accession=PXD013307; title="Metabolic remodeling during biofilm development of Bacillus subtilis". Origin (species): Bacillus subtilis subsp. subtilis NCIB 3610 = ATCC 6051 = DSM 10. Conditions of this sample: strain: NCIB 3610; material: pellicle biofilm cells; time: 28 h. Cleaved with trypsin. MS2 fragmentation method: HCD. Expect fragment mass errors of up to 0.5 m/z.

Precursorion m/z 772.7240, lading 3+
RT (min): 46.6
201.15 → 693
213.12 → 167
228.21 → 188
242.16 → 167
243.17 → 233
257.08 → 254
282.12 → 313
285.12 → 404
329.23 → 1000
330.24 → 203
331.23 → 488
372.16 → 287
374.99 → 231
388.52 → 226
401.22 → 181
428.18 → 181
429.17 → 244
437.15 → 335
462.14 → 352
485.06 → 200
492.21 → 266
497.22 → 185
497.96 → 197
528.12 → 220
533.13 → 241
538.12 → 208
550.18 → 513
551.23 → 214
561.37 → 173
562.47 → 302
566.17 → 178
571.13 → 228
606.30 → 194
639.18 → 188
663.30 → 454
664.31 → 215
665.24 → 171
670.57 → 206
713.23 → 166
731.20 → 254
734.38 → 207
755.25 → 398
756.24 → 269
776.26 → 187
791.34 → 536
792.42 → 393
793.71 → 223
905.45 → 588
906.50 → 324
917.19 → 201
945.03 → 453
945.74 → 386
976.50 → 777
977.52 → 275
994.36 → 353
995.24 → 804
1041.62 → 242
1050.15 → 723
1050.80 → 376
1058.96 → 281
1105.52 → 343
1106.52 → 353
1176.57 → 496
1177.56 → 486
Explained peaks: 437.15 (y3 +FDR), 550.18 (y4 +L), 663.30 (y5 +L), 734.38 (y6 +A), 791.34 (y7 +G), 905.45 (y8 +N), 976.50 (y9 +A), 1105.52 (y10 +E), 1176.57 (y11 +A), 731.20 (y13++ +HF), 945.03 (y17++), 994.36 (y18++ +V), 1058.96 (y19++ +Q), 201.15 (b2 +SI), 329.23 (b3 +Q), 428.18 (b4 +V), 429.17 (b8++), 497.22 (b9++ +H), 571.13 (b10++ +F), 606.30 (b11++ +A), 551.23 (y4 isotope), 664.31 (y5 isotope), 906.50 (y8 isotope), 977.52 (y9 isotope)
Plausible peptides:
1. SIQVGSHFHFAEANGALLFDR [99%]
Mods: none; Formula: C105H154N30O30; Calculated monoisotopic mass: 2315.1447 Da; Mass error: +2.4 ppm; Intensity explained: 45%; Bonds covered: 14 of 20; Protein match: Urease subunit beta (ureB, P71035); Position in protein: 33-53; Precursor neutral mass: 2315.150 Da; Stretches of unproven order: S1-I2, G5-F8, F19-R21